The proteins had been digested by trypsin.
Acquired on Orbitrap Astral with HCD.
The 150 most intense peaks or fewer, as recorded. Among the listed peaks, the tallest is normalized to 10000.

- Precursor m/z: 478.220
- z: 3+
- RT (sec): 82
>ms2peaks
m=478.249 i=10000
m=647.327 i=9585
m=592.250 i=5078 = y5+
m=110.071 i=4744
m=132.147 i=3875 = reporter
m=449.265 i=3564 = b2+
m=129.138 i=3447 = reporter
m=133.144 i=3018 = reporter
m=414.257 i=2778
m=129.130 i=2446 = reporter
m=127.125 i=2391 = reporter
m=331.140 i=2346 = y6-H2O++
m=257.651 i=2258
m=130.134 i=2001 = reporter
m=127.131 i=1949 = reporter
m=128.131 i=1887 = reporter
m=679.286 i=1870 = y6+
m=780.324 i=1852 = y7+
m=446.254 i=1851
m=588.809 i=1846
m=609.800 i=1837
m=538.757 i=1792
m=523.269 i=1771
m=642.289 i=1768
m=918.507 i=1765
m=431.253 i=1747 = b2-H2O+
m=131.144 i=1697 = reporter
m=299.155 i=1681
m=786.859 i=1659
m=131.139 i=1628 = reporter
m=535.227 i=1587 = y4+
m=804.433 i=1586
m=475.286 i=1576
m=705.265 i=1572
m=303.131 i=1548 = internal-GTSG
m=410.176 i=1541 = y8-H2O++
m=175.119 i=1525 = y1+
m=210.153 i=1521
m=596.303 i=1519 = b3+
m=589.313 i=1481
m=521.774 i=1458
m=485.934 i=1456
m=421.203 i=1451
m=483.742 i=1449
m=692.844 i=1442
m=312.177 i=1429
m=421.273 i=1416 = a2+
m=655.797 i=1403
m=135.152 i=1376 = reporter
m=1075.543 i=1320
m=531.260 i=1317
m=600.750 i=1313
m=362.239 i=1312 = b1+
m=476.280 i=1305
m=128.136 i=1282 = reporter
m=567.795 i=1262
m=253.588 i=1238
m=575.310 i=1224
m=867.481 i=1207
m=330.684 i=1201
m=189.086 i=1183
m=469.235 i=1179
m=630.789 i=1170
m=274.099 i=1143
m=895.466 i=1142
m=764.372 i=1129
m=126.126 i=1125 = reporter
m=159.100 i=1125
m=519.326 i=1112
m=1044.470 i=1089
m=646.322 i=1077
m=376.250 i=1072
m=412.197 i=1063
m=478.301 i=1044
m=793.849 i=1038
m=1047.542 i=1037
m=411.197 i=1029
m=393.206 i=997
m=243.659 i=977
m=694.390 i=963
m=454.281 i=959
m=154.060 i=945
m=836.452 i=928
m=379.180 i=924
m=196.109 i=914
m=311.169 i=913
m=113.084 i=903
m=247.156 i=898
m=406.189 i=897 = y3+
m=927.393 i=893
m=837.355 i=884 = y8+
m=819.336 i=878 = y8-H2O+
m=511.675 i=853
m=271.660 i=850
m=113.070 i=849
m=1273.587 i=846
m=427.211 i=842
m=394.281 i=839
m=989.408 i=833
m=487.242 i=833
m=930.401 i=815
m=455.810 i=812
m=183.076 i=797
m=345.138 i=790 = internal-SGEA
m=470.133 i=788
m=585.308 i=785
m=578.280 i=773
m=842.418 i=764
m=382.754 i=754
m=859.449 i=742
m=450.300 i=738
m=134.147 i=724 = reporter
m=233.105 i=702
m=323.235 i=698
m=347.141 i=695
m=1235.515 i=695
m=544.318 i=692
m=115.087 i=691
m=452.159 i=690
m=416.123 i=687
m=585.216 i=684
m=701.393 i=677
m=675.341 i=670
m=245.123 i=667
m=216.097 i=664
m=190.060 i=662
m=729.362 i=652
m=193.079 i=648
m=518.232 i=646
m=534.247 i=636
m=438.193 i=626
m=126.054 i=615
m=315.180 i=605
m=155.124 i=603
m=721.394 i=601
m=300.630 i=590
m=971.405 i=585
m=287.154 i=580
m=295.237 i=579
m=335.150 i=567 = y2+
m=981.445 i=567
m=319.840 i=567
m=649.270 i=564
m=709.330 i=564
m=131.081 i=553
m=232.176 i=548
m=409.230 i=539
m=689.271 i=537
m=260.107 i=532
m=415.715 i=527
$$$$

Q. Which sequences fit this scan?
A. [TMTpro]-GSM[Oxidation]GTSGEAC[Carbamidomethyl]R
Match confidence: 99%

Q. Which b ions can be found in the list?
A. b1, b2 and b3.

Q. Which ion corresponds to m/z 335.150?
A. Ion y2+ is the peak at m/z 335.150: the last 2 residues (CR), charge 1+.